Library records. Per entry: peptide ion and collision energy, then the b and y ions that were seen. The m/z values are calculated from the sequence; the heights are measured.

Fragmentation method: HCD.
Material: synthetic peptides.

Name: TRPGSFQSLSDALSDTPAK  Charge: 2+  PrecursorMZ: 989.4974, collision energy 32
147.113	25	y1
218.150	17	y2
258.156	15	b2
315.203	100	y3
416.250	32	y4
531.277	8	y5
588.786	10	b11^2
618.309	12	y6
624.304	16	b12^2
774.389	7	b7
802.430	15	y8
861.421	8	b8
974.505	12	b9
1004.490	4	y10
1061.537	6	b10
1176.564	49	b11
1247.601	20	b12
1360.686	18	b13
1447.718	8	b14
1562.745	68	b15
1663.792	22	b16
1720.839	4	y17

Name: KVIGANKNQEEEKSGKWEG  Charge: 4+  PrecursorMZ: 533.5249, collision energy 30
205.082	2	y2
228.171	9	b2
332.158	2	y6^2
341.255	8	b3
391.161	7	y3
396.206	8	y7^2
398.276	3	b4
413.251	3	b8^2
460.727	15	y8^2
469.313	6	b5
519.256	3	y4
541.801	4	b10^2
576.278	10	y5
578.608	3	y15^3
580.979	5	b16^3
583.356	4	b6
589.770	4	y10^2
597.615	41	y16^3
606.323	7	b11^2
635.310	100	y17^3
653.799	9	y11^2
663.310	28	y6
668.332	39	y18^3
670.844	7	b12^2
710.821	16	y12^2
711.451	4	b7
734.891	6	b13^2
774.868	4	y13^2
791.405	7	y7
831.890	5	y14^2
895.919	24	y16^2
920.447	3	y8

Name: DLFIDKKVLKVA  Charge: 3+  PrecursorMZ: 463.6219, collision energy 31
189.123	17	y2
229.118	31	b2
317.218	9	y3
329.237	1	y6^2
376.187	18	b3
393.284	24	y7^2
430.302	8	y4
450.797	16	y8^2
489.271	1	b4
507.340	33	y9^2
529.371	6	y5
580.874	100	y10^2
600.871	2	b10^2
637.416	3	y11^2
657.466	7	y6
785.561	4	y7
900.588	9	y8

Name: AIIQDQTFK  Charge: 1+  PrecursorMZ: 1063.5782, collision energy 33
147.113	29	y1
185.128	84	b2
294.181	58	y2
298.213	50	b3
395.229	56	y3
523.287	93	y4
541.298	35	b5
638.314	100	y5
766.373	65	y6
879.457	84	y7

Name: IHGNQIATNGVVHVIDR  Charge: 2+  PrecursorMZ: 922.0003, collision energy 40
175.119	52	y1
251.150	100	b2
290.146	10	y2
308.172	29	b3
403.230	17	y3
422.215	15	b4
502.298	16	y4
550.273	28	b5
639.357	25	y5
663.357	8	b6
734.394	3	b7
738.426	15	y6
835.442	1	b8
837.494	5	y7
865.458	2	y16^2
894.516	17	y8
1008.559	15	y9
1105.575	2	b11
1109.606	27	y10
1180.643	47	y11
1293.727	17	y12
1421.786	5	y13
1535.829	5	y14
1592.850	22	y15

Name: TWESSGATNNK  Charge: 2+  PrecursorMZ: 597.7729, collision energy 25
147.113	1	y1
288.134	84	b2
375.199	4	y3
417.177	19	b3
476.246	7	y4
504.209	4	b4
547.249	9	y10^2
591.241	1	b5
604.305	18	y6
691.337	17	y7
719.299	1	b7
778.369	51	y8
907.412	100	y9

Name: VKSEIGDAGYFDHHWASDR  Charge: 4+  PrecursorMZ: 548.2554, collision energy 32
175.119	33	y1
228.171	15	b2
290.146	3	y2
315.203	4	b3
317.651	1	y5^2
365.193	12	b7^2
377.178	17	y3
386.180	21	y6^2
390.841	11	y9^3
444.245	11	b4
445.195	15	y10^3
448.215	43	y4
454.710	61	y7^2
464.202	11	y11^3
487.881	8	y12^3
512.223	26	y8^2
526.224	2	y13^3
545.231	2	y14^3
557.329	7	b5
582.925	2	y15^3
585.757	90	y9^2
605.281	1	b16^3
614.351	4	b6
634.294	71	y5
667.289	41	y10^2
695.800	100	y11^2
697.649	7	y18^3
729.378	39	b7
731.318	47	y12^2
771.353	56	y6
778.860	1	b14^2
788.832	14	y13^2
817.343	46	y14^2
857.436	15	b9
873.885	14	y15^2
908.412	17	y7
938.406	2	y16^2
981.922	2	y17^2
1020.500	2	b10
1023.439	12	y8
1170.508	6	y9

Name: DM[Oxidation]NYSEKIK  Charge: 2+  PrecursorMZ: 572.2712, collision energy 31
147.113	46	y1
260.197	27	y2
263.070	68	b2
377.113	31	b3
384.219	2	y6^2
388.292	22	y3
441.240	13	y7^2
514.758	41	y8^2
517.334	13	y4
540.176	19	b4
604.366	81	y5
627.208	3	b5
756.250	4	b6
767.430	49	y6
881.473	100	y7
884.345	4	b7
997.430	13	b8

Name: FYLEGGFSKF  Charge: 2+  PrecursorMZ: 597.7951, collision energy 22
166.086	14	y1
294.181	6	y2
311.139	74	b2
381.213	5	y3
424.223	19	b3
442.729	9	y8^2
515.256	10	b9^2
524.261	5	y9^2
528.282	2	y4
553.266	13	b4
585.303	6	y5
610.287	2	b5
642.325	37	y6
667.309	2	b6
771.367	46	y7
814.377	4	b7
884.451	100	y8
901.409	7	b8
1029.504	9	b9
1047.515	11	y9

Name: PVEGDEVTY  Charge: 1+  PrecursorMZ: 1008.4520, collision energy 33
197.128	48	b2
283.129	9	y2
326.171	45	b3
383.193	18	b4
498.219	83	b5
627.262	100	b6
726.330	33	b7
827.378	12	b8